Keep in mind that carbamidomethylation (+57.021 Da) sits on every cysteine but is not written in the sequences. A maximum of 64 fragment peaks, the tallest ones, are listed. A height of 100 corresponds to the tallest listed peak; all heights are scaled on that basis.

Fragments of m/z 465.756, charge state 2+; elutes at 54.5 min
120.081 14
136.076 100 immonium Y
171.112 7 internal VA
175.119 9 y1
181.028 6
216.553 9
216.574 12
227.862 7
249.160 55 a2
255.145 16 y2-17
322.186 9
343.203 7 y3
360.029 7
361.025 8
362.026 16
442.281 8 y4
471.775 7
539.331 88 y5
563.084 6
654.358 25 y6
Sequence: YIDPVAPR
Confidence: 99%
Also possible: none found
Formula: C43H67N11O12; Calculated monoisotopic mass: 929.4971 Da; Share of listed intensity explained: 76%; Cleavages seen: 5 of 7; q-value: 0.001; From protein: glutamate--tRNA ligase (KXV57_006028, A0A9P8ST92); Organism: Aspergillus fumigatus; Order taken from the database: Y1-I2, A6-P7

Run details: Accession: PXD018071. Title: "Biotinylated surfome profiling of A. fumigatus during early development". Sampled organism(s): Aspergillus fumigatus CEA10. Sample conditions: strain: CEA10; extract: SDS buffer extract. The digest was prepared with trypsin. The data come from Q Exactive HF.